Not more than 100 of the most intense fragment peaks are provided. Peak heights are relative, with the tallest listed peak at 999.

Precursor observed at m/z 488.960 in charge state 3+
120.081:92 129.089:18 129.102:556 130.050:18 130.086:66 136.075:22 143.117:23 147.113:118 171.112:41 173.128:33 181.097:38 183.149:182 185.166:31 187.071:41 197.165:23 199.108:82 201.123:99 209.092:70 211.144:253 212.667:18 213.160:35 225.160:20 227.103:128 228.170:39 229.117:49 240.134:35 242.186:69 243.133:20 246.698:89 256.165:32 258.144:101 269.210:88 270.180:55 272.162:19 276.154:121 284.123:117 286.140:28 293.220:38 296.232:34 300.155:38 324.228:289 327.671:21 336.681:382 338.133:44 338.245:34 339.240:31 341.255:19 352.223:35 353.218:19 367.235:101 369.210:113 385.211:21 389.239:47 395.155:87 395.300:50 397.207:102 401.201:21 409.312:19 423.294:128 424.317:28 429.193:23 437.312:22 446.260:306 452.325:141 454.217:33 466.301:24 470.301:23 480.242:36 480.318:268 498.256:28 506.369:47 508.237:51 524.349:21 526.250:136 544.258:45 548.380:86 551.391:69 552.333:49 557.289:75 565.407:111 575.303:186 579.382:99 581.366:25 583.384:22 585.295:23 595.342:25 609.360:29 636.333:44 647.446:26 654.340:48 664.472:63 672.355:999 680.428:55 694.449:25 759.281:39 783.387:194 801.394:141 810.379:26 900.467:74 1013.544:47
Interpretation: IKPLLVEPEGLEK - secure
Modifications: none
Explained intensity: 71%
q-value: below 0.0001
Precursor neutral mass: 1463.858 Da
Specificity: one end was not made by the enzyme
Ion assignments: 129.102 y1-H2O+, 130.086 y1-NH3+, 143.117 internal GL-CO, 147.113 y1+, 171.112 internal GL, 183.149 internal PL-CO, 185.166 internal LV-CO, 187.071 internal EG, 199.108 internal EP-CO, 201.123 internal VE-CO, 209.092 internal EP-H2O, 211.144 internal PL, 213.160 internal LV, 225.160 b2-NH3+, 227.103 internal EP, 229.117 internal VE, 242.186 b2+, 243.133 internal LE, 258.144 y2-H2O+, 276.154 y2+, 284.123 internal PEG, 300.155 internal EGL, 324.228 b6-NH3++, 327.671 y6-H2O++, 336.681 y6++, 339.240 b3+, 389.239 y3+, 397.207 internal PEGL, 401.201 y7++, 423.294 internal PLLV, 446.260 y4+, 452.325 b4+, 526.250 internal PEGLE, 548.380 b5-NH3+, 557.289 y5-H2O+, 565.407 b5+, 575.303 y5+, 647.446 b6-NH3+, 654.340 y6-H2O+, 664.472 b6+, 672.355 y6+, 783.387 y7-H2O+, 801.394 y7+, 900.467 y8+, 1013.544 y9+

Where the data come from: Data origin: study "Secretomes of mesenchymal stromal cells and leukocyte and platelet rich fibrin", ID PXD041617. Organism: Homo sapiens. Digested with trypsin. For these measurements the instrument was LTQ Orbitrap Elite and fragmentation was done by HCD.